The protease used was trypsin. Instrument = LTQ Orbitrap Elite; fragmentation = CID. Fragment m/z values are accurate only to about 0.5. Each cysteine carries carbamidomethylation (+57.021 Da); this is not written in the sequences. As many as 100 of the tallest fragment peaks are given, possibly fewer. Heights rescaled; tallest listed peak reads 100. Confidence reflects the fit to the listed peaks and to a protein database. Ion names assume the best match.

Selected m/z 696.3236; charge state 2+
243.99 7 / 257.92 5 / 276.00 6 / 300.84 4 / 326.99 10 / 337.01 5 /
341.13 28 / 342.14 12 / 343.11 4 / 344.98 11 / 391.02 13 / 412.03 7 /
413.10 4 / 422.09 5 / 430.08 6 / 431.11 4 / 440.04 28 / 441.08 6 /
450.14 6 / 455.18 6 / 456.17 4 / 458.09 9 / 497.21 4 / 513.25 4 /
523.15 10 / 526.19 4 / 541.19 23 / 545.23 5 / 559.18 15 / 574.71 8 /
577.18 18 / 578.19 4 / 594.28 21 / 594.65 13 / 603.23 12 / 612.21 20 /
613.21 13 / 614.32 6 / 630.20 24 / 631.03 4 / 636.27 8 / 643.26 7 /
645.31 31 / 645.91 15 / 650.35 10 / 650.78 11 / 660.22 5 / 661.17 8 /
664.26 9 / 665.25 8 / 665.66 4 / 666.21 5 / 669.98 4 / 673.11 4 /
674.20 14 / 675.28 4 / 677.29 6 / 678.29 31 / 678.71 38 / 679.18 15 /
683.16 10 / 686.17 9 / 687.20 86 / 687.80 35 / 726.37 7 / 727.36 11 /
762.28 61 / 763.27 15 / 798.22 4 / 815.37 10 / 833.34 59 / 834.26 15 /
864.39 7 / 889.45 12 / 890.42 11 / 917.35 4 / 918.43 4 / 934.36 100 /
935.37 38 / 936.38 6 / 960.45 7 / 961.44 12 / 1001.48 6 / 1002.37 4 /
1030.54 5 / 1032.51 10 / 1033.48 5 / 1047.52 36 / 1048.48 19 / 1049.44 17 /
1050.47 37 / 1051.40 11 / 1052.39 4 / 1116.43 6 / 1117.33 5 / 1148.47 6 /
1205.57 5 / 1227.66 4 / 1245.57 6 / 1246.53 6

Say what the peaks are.
276.00 is y2 +EK, 391.02 is y3 +D, 577.18 is y4 +W, 762.28 is y6 +AN, 833.34 is y7 +A, 934.36 is y8 +T, 1047.52 is y9 +L, 1148.47 is y10 +T, 574.71 is y10²⁺, 1205.57 is y11 +G, 603.23 is y11²⁺, 243.99 is b3 +DAG, 344.98 is b4 +T, 458.09 is b5 +L, 559.18 is b6 +T, 630.20 is b7 +A, 815.37 is b9 +AN, 1001.48 is b10 +W, 1116.43 is b11 +D, 1245.57 is b12 +E, 674.20 is y5-NH3, 917.35 is y8-NH3, 326.99 is b4-H2O, 541.19 is b6-H2O, 612.21 is b7-H2O, 798.22 is b9-NH3, 430.08 is a5, 687.20 is prec-H2O²⁺, 578.19 is y4 isotope, 631.03 is b7 isotope, 675.28 is y5-NH3 isotope, 763.27 is y6 isotope, 834.26 is y7 isotope, 935.37 is y8 isotope, 1002.37 is b10 isotope, 1048.48 is y9 isotope, 1117.33 is b11 isotope

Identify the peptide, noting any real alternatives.
DAGTLTAANWDEK
Conf.: 0.99

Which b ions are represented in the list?
b3, b4, b5, b6, b7, b9, b10, b11 and b12.

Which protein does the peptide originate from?
ABC transporter substrate-binding protein (B5P46_00675, A0A4Q1UER5, Rhizobium leguminosarum), residues 233 to 245; number of other genes with the same peptide: 11.

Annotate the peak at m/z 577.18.
For m/z 577.18, the assignment is y4: the last 4 residues (WDEK), charge 1+.